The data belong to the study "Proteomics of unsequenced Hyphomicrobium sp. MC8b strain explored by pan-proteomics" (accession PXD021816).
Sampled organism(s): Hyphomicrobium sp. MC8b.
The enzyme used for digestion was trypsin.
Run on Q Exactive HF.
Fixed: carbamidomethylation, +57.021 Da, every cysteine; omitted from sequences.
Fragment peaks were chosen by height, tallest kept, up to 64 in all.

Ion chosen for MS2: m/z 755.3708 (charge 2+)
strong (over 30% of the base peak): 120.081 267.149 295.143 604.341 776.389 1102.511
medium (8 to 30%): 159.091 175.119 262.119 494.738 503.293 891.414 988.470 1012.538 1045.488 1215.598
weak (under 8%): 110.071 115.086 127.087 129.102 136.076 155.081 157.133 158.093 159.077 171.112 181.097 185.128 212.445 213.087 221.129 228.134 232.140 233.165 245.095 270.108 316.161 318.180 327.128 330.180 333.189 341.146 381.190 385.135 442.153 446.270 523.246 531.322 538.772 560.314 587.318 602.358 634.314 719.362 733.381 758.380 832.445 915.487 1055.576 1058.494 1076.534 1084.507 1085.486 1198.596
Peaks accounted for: 175.12 (y1), 232.14 (y2), 333.19 (y3), 446.27 (y4), 503.29 (y5), 604.34 (y6), 719.36 (y7), 776.39 (y8), 891.41 (y9), 988.47 (y10), 494.74 (y10++), 1045.49 (y11), 523.25 (y11++), 1102.51 (y12), 1215.60 (y13), 295.14 (b2), 158.09 (y1-NH3), 316.16 (y3-NH3), 587.32 (y6-NH3), 758.38 (y8-H2O), 1084.51 (y12-H2O), 1085.49 (y12-NH3), 267.15 (a2), 127.09 (GP-CO internal), 155.08 (GP internal), 159.08 (TG internal), 171.11 (IG internal), 213.09 (PD internal), 228.13 (IGG internal), 270.11 (GPD internal), 318.18 (FIG internal), 327.13 (GGPD internal), 385.14 (PDGD internal), 120.08 (Imm-F)
Sequence: FFIGGPDGDTGLTGR
Confidence in the match: secure
Mods: none
Elemental formula: C67H100N18O22
Precursor error: +0.7 ppm
Explained intensity: 84%
Cleavages seen: 13 of 14
Observed mass: 1508.727 Da